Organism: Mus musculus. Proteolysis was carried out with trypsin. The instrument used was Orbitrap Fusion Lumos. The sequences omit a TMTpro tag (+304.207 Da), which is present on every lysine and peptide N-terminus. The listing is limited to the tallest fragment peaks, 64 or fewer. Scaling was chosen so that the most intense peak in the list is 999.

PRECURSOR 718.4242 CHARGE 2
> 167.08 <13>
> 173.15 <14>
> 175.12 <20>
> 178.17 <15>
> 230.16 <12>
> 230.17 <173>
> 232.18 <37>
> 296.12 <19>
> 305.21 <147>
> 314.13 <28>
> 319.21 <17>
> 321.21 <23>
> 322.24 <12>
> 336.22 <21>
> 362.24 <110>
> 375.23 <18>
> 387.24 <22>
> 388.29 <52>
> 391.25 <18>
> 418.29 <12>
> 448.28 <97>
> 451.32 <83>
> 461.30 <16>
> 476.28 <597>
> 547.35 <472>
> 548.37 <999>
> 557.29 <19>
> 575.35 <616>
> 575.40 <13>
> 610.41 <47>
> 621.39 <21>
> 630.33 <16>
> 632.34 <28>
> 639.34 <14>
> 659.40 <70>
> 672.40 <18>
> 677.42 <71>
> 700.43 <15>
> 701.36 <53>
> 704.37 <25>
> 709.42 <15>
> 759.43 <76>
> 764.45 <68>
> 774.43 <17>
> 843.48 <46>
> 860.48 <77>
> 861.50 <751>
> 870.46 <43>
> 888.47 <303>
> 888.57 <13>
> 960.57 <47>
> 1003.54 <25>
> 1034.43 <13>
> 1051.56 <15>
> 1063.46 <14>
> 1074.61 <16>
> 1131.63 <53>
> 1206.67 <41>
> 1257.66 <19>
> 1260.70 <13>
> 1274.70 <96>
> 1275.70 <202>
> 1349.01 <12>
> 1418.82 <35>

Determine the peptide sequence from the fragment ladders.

With m/z 718.4242 and charge 2+, the precursor has a neutral mass of 1434.834 Da.

y fragments, read from the C-terminus, starting with one water and one proton (19.018):
y1 451.32: +432.30 = K(+304.21)
y2 548.37: +97.05 = P
y3 677.42: +129.05 = E
y4 764.45: +87.03 = S
y5 861.50: +97.05 = P
y6 960.57: +99.07 = V
y7 1074.61: +114.04 = N
What is left from the last y ion to MH+: 361.23 = G with the terminal +304.21

b ladder, read from the N-terminal end, beginning with a proton (1.007):
b1 362.24: +361.23 = G with the terminal +304.21
b2 476.28: +114.04 = N
b3 575.35: +99.07 = V
b4 672.40: +97.05 = P
b5 759.43: +87.03 = S
b6 888.47: +129.04 = E
Step from the final b ion to the whole peptide (MH+ - H2O): 529.36 = a mass that would fit K(+304.21) + P

Sequence matched: GNVPSEPK (theoretical mass 1434.833 Da).

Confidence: 0.99
Assignments: 451.32 (y1), 548.37 (y2), 677.42 (y3), 764.45 (y4), 861.50 (y5), 960.57 (y6), 1074.61 (y7), 362.24 (b1), 476.28 (b2), 575.35 (b3), 672.40 (b4), 759.43 (b5), 888.47 (b6), 659.40 (y3-H2O), 843.48 (y5-H2O), 870.46 (b6-H2O), 448.28 (a2), 547.35 (a3), 860.48 (a6), 709.42 (precursor-H2O(2+)), 296.12 (internal PSE-H2O), 314.13 (internal PSE), 305.21 (whole tag)